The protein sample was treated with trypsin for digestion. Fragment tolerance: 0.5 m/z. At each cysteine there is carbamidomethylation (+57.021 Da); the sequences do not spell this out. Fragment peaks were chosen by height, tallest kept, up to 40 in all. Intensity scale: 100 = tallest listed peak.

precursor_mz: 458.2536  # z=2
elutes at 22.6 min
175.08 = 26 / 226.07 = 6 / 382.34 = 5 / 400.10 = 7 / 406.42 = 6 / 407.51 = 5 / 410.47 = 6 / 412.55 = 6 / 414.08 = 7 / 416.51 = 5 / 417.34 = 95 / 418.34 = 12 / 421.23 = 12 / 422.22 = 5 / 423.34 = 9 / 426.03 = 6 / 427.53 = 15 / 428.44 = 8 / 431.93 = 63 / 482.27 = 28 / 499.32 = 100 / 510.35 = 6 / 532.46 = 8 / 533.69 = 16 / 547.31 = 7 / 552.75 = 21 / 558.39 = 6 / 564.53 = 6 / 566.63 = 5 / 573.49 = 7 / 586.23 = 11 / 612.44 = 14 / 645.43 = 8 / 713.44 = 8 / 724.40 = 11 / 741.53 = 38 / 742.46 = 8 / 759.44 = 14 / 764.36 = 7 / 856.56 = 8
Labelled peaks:
175.08: y1
417.34: y3
532.46: y4
645.43: y5
759.44: y6
499.32: b4
612.44: b5
741.53: b6
482.27: b4-NH3
724.40: b6-NH3
713.44: a6
418.34: y3 isotope
Interpretation: RNLDIER, fairly high
Modifications: none
Molecular formula: C37H66N14O13
Monoisotopic mass: 914.4934 Da
Mass error: -0.8 ppm
Observed mass: 914.493 Da